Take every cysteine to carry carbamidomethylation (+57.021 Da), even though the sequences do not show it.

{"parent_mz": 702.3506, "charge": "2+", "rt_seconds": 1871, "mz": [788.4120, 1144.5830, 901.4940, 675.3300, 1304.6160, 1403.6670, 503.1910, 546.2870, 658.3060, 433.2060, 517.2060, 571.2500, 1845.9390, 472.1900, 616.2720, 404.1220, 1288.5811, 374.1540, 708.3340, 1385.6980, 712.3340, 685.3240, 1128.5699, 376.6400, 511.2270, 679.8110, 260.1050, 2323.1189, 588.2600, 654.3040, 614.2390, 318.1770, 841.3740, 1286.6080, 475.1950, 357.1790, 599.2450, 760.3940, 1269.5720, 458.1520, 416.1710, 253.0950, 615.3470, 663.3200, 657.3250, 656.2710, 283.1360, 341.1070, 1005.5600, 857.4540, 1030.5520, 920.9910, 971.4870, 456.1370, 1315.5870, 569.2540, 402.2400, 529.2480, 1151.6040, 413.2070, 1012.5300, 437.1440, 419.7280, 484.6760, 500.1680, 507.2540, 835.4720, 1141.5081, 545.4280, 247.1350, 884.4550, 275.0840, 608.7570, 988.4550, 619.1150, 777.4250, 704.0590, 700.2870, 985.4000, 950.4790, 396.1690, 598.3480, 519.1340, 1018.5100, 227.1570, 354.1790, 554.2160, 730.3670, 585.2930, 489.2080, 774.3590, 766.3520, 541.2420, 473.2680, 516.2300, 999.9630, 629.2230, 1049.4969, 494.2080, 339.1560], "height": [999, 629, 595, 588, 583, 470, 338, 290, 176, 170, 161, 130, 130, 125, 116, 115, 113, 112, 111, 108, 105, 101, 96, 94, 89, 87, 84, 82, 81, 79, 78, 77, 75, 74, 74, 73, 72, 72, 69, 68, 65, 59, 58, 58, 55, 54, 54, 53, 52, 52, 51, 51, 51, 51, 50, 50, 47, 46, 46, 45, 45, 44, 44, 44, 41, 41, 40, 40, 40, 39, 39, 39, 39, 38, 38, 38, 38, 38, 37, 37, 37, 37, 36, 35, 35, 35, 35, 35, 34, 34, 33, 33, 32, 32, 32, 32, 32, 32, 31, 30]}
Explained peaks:
ion	m/z
y7	788.4120
y10	1144.5830
y8	901.4940
y6	675.3300
y11	1304.6160
b4	503.1910
y5	546.2870
y6-NH3	658.3060
y4	433.2060
internal CNEI	517.2060
b5	616.2720
internal CNE	404.1220
b3	374.1540
b6-NH3	712.3340
b2	260.1050
y3	318.1770
b7-NH3	841.3740
y11-H2O	1286.6080
a4	475.1950
internal NEI	357.1790
b5-NH3	599.2450
y4-NH3	416.1710
y6-H2O	657.3250
y9	1030.5520
b8	971.4870
y9-H2O	1012.5300
y9-NH3^2	507.2540
Proposed peptide: VCNEIIELDNGK - very strong, 99%
Elemental formula: C58H98N16O22S
Mass error: +7.4 ppm
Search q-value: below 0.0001
Neutral mass: 1402.687 Da
Order not fixed by the main ion series: N10-K12

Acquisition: Sample organism: Flavobacterium johnsoniae. Cleaved with trypsin. Mass spectrometer: timsTOF Pro.